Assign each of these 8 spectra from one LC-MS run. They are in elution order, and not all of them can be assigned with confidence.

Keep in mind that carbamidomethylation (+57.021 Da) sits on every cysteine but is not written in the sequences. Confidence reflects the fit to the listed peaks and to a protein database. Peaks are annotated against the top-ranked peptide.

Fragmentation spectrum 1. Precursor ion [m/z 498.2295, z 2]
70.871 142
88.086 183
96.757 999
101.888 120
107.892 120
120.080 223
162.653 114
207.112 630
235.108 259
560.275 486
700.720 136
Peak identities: 207.112 a2; 560.275 y6; 235.108 b2; 120.080 F immonium
Possible identities:
1) SFSNPSSGGR (tentative, 60%)
2) something unlisted (tentative, 40%)

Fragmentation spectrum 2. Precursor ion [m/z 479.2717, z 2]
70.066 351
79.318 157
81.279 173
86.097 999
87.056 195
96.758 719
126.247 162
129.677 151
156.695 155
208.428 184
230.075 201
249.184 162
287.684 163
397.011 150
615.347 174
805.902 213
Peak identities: -
Possible identities: unidentified

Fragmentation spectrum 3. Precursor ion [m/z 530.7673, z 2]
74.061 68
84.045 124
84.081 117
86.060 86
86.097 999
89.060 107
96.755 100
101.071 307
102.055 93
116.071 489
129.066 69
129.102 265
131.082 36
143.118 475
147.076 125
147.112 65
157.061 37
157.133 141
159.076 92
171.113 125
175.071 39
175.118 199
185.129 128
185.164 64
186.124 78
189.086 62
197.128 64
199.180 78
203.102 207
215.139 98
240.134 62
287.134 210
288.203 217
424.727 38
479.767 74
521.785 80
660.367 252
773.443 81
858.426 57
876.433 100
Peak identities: -
Possible identities: no reliable match

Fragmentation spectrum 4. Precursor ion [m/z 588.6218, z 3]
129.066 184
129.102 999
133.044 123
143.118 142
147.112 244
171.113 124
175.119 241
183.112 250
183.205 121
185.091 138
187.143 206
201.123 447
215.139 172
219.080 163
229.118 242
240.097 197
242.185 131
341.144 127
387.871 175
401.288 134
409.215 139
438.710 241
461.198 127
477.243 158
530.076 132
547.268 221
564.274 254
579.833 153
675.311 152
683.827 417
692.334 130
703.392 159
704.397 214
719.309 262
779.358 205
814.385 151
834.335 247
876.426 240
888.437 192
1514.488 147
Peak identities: -
Possible identities: no peptide assigned

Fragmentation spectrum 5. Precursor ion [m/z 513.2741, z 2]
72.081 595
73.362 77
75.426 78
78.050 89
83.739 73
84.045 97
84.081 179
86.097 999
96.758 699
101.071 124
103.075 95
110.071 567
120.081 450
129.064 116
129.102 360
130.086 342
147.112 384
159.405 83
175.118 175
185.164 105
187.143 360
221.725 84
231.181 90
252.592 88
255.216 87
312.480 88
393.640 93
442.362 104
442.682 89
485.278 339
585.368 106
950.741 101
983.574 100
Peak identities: -
Possible identities: unassigned

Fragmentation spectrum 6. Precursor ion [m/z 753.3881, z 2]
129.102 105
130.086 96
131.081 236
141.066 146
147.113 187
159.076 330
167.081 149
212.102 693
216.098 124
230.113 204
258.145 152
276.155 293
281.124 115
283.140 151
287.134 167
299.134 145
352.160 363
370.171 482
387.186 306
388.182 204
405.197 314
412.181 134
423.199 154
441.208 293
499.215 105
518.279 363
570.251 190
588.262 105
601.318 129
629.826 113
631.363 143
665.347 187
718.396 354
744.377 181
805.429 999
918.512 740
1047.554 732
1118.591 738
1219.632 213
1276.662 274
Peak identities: 518.279 y4; 405.197 y3; 387.186 b3; 276.155 y2; 147.113 y1; 744.377 precursor-H2O^2; 258.145 b2; 129.102 y1-H2O; 130.086 y1-NH3
Possible identities:
1) EKENRLM(+15.99)AIEEK (leaning, 65%)
2) something unlisted (doubtful, 35%)

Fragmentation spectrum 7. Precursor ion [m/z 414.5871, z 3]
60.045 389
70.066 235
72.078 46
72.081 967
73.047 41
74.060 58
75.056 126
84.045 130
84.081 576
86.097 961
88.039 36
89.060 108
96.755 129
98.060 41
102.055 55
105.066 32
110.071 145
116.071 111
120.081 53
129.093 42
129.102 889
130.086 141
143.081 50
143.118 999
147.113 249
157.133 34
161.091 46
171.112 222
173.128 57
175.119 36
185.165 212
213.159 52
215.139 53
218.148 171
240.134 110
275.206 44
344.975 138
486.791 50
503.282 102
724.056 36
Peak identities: 143.118 a2; 72.081 V immonium; 86.097 L/I immonium; 129.102 y1-H2O; 84.081 K-NH3 immonium; 147.113 y1; 171.112 b2; 185.165 int(IV-CO); 218.148 y2; 130.086 y1-NH3; 84.045 E-H2O immonium; 503.282 y5; 74.060 y1^2; 102.055 E immonium; 213.159 int(IV); 486.791 y9^2
Possible identities:
1) GIVLEKVGVEAK (tentative, 60%)
2) something unlisted (tentative, 40%)

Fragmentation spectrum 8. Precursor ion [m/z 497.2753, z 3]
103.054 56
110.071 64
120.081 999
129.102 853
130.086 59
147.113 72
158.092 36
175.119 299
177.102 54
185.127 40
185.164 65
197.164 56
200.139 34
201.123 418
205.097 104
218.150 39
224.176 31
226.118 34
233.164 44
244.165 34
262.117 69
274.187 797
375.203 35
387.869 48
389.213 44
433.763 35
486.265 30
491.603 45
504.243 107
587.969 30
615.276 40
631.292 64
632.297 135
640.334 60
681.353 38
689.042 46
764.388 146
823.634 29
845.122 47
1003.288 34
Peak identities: 120.081 F immonium; 274.187 y2; 175.119 y1; 632.297 y5; 504.243 y4; 262.117 int(FN); 491.603 precursor-NH3^3; 389.213 y3; 615.276 y5-NH3; 681.353 y11^2; 158.092 y1-NH3; 375.203 int(LFN); 224.176 b2-H2O; 486.265 b4-NH3
Possible identities:
1) KLFNLNKQDDVR (confident, 98%)
Mods: none; Stretches of unproven order: L2-K7

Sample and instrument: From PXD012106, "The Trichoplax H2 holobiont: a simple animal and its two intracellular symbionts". Sample: Trichoplax sp. H2. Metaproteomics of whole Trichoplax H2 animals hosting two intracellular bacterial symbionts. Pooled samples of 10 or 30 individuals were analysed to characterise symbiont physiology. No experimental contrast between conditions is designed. Sample conditions: material: whole animals. Protease used: trypsin. Spectra were acquired by HCD fragmentation; the instrument was Q Exactive.